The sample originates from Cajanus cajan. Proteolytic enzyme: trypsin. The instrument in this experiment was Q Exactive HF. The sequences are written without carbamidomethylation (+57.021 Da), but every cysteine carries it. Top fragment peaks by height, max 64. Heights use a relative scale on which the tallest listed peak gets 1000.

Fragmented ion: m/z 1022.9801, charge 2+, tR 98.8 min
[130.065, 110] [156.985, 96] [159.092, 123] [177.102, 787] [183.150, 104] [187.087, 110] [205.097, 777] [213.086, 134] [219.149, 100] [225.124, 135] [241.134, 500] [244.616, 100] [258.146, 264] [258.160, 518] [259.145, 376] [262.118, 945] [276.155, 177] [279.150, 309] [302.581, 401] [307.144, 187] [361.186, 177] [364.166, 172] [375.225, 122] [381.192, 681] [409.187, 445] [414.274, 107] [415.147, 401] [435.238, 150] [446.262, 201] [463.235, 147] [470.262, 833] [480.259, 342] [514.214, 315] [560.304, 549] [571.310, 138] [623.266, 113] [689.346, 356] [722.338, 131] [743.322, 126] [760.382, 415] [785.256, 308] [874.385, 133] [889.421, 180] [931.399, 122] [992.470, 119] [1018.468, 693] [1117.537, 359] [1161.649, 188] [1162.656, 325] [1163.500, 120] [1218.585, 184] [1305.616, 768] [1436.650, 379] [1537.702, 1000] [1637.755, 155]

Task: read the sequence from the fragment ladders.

The neutral mass is 2043.946 Da for the 2+ precursor at m/z 1022.9801.

y fragments, read from the C-terminus, starting with one water and one proton (19.018):
y2 276.155: +257.137 = a gap that may be E + K, or R + T (this step gives no order)
y3 375.225: +99.070 = V
y4 446.262: +71.037 = A
y5 560.304: +114.042 = N
y6 689.346: +129.042 = E
y7 760.382: +71.036 = A
y8 889.421: +129.039 = E
y9 1018.468: +129.047 = E
y10 1117.537: +99.069 = V
y11 1218.585: +101.048 = T
y12 1305.616: +87.031 = S
y13 1436.650: +131.034 = M
y14 1537.702: +101.052 = T
Step from the final y ion to the whole peptide (MH+): 507.25 = an unresolved gap

b series (read from the N-terminus; start 1.007, a proton):
b2 205.097: +204.090 = a gap that may be F + G (this step gives no order)
b3 262.118: +57.021 = G
b4 409.187: +147.069 = F

Across the two ladders, b 409.187 to the complement of y 1537.702: 99.07 = V

Reading, N- to C-terminus: <gap 204.090>GFVTMSTVEEAENAV<gap 257.137> (unresolved stretches are given as masses).

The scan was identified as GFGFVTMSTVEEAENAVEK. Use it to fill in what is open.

The gap of 204.090 is GF, calculated 204.090.
The gap of 257.137 is EK, calculated 257.138.
The peptide's calculated mass is 2043.946 Da.

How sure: almost certain, 99%
Ion assignments:
mz,ion
1537.702,y14
262.118,b3
177.102,a2
205.097,b2
1305.616,y12
1018.468,y9
381.192,a4
560.304,y5
409.187,b4
760.382,y7
1436.650,y13
1117.537,y10
689.346,y6
258.146,y2-H2O
446.262,y4
1218.585,y11
889.421,y8
276.155,y2
722.338,b7-H2O
375.225,y3
187.087,b2-H2O